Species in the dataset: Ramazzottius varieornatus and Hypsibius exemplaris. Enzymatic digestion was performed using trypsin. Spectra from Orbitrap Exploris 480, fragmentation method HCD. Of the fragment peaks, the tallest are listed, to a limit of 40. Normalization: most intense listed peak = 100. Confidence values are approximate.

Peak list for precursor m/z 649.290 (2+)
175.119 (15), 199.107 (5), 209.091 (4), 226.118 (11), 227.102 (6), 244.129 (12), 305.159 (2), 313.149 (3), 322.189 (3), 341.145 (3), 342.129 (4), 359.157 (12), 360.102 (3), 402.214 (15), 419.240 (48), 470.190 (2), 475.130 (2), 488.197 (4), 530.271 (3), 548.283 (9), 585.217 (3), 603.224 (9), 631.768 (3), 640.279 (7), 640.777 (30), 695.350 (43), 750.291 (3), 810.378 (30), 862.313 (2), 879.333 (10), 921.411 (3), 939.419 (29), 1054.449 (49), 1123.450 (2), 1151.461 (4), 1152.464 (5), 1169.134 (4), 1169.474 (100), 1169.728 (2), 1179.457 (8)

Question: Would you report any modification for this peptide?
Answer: No modifications to list.

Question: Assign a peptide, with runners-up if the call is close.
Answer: KDDEDFEPFR
Est. probability: 0.99
Lower-ranked matches: none found

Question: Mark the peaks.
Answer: [(175.119, "y_1"), (226.118, "b_2-H2O"), (227.102, "b_2-NH3"), (244.129, "b_2"), (305.159, "y_2-NH3"), (322.189, "y_2"), (341.145, "b_3-H2O"), (342.129, "b_3-NH3"), (359.157, "b_3"), (360.102, "int. DDE"), (402.214, "y_3-NH3"), (419.240, "y_3"), (470.190, "b_4-H2O"), (475.130, "int. DDED"), (488.197, "b_4"), (530.271, "y_4-H2O"), (548.283, "y_4"), (585.217, "b_5-H2O"), (603.224, "b_5"), (640.279, "precursor-H2O²⁺"), (640.777, "precursor-NH3²⁺"), (695.350, "y_5"), (750.291, "b_6"), (810.378, "y_6"), (862.313, "b_7-NH3"), (879.333, "b_7"), (921.411, "y_7-H2O"), (939.419, "y_7"), (1054.449, "y_8"), (1123.450, "b_9"), (1151.461, "y_9-H2O"), (1152.464, "y_9-H2O+i"), (1169.474, "y_9")]

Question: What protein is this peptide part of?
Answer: Vitellogenin domain-containing protein (RvY_01091-1, A0A1D1UL60, Ramazzottius varieornatus), residues 1339 to 1348.

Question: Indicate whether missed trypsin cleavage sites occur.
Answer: 1, on the C-terminal side of K1.

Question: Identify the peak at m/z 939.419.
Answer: The identity of the m/z 939.419 peak is y_7: the last 7 residues (EDFEPFR), charge 1+.

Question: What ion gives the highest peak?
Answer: The ion observed at m/z 1169.474 is y_9. It represents the last 9 residues (DDEDFEPFR), charge 1+.